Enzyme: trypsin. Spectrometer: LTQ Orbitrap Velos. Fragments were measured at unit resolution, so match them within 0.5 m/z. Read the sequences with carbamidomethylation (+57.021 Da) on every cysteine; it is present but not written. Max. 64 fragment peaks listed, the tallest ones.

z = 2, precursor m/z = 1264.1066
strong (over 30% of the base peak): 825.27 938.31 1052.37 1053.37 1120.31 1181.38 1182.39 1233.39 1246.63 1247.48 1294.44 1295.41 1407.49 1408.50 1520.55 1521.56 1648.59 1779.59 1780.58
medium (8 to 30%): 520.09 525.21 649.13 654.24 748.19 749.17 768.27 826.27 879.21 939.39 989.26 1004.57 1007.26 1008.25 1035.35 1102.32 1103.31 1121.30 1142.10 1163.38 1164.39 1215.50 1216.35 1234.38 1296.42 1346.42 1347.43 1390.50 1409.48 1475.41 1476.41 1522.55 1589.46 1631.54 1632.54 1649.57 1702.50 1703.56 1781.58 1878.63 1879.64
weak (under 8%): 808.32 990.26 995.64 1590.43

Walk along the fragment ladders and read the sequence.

Since the precursor at m/z 1264.1066 has charge 2+, its neutral mass is 2526.199 Da.

y series | from C-terminus | start H2O + H+ (19.018):
y(n) 525.21: +506.19 = a gap (residues unknown)
y(n) 654.24: +129.03 = E
y(n) 768.27: +114.03 = N
y(n) 825.27: +57.00 = G
y(n) 938.31: +113.04 = L/I
y(n) 1052.37: +114.06 = N
y(n) 1181.38: +129.01 = E
y(n) 1294.44: +113.06 = L/I
y(n) 1407.49: +113.05 = L/I
y(n) 1520.55: +113.06 = L/I
y(n) 1648.59: +128.04 = K/Q
y(n) 1779.59: +131.00 = M
y(n) 1878.63: +99.04 = V
Going from the last y ion to the whole peptide (MH+): 648.58 = a gap (residues unknown)

b ions read from the N-terminal end; the starting point is a proton (1.007):
b(n) 520.09: +519.08 = a gap (residues unknown)
b(n) 649.13: +129.04 = E
b(n) 748.19: +99.06 = V
b(n) 879.21: +131.02 = M
b(n) 1007.26: +128.05 = K/Q
b(n) 1120.31: +113.05 = L/I
b(n) 1233.39: +113.08 = L/I
b(n) 1346.42: +113.03 = L/I
b(n) 1475.41: +128.99 = E
b(n) 1589.46: +114.05 = N
b(n) 1702.50: +113.04 = L/I

Putting the steps together: [519.08 Da]EVM(K/Q)LLLENLGNE[506.19 Da]. This is not a full sequence. Any L could be I.

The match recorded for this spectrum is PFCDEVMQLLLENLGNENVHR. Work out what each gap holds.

PFC[+57.0215]D accounts for the 519.08 gap (calc. 519.179).
NVHR accounts for the 506.19 gap (calc. 506.271).
Its calculated mass is 2526.200 Da, and the precursor gives 2526.199.

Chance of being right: 0.99
Assigned peaks:
525.21 y4+
654.24 y5+
768.27 y6+
825.27 y7+
938.31 y8+
1052.37 y9+
1181.38 y10+
1294.44 y11+
1407.49 y12+
1520.55 y13+
1648.59 y14+
1779.59 y15+
1878.63 y16+
1004.57 y17++
1142.10 y19++
520.09 b4+
649.13 b5+
748.19 b6+
879.21 b7+
1007.26 b8+
1120.31 b9+
1233.39 b10+
1346.42 b11+
1475.41 b12+
1589.46 b13+
1702.50 b14+
808.32 y7-NH3+
1035.35 y9-NH3+
1163.38 y10-H2O+
1164.39 y10-NH3+
1390.50 y12-NH3+
995.64 y17-H2O++
989.26 b8-H2O+
1102.32 b9-H2O+
1103.31 b9-NH3+
1215.50 y20++ or b10-H2O+
749.17 b6+ isotope
826.27 y7+ isotope
939.39 y8+ isotope
1008.25 b8+ isotope
1053.37 y9+ isotope
1121.30 b9+ isotope
1182.39 y10+ isotope
1234.38 b10+ isotope
1295.41 y11+ isotope
1347.43 b11+ isotope
1408.50 y12+ isotope
1476.41 b12+ isotope
1521.56 y13+ isotope
1590.43 b13+ isotope
1649.57 y14+ isotope
1703.56 b14+ isotope
1780.58 y15+ isotope
1879.64 y16+ isotope